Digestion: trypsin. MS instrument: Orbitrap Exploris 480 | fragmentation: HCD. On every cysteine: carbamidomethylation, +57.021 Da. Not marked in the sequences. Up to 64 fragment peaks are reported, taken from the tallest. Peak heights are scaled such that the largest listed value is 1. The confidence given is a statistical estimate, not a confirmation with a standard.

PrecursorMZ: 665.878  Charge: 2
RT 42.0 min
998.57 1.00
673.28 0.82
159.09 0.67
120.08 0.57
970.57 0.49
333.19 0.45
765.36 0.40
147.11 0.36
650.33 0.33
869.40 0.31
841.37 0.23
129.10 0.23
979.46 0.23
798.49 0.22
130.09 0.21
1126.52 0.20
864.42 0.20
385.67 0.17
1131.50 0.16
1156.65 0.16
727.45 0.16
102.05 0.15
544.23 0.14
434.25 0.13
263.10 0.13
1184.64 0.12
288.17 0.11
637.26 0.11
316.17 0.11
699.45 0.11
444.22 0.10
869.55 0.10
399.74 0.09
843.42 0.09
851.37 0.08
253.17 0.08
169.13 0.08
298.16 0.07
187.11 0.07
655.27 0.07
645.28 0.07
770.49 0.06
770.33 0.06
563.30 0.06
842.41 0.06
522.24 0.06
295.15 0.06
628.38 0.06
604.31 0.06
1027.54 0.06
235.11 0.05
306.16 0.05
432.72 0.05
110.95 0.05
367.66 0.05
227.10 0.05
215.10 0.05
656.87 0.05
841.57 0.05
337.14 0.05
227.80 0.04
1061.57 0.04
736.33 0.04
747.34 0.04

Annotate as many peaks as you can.
147.11 (y1 +K), 333.19 (y2 +W), 604.31 (y5 +AAE), 1061.57 (y10), 628.38 (b6), 727.45 (b7 +V), 798.49 (b8 +A), 399.74 (b8++), 998.57 (b10 +AE), 1184.64 (b11 +W), 129.10 (y1-H2O), 130.09 (y1-NH3), 316.17 (y2-NH3), 444.22 (y3-H2O), 253.17 (b2-NH3), 699.45 (a7), 770.49 (a8), 970.57 (a10), 1156.65 (a11), 656.87 (parent-H2O++), 102.05 (Imm-E), 159.09 (Imm-W)

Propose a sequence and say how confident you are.
IRVTTGVAAEWK, very strong, 99%
Apparently also in the isolation window: EREEEPVFDVDSEMRK, charge 3, m/z 665.64; its peaks: 434.25 (y3), 544.23 (b4), 563.30 (y4), 650.33 (y5), 673.28 (b5), 765.36 (y6), 770.33 (b6), 864.42 (y7), 869.40 (b7), 979.46 (y8), 1126.52 (y9), 1131.50 (b9)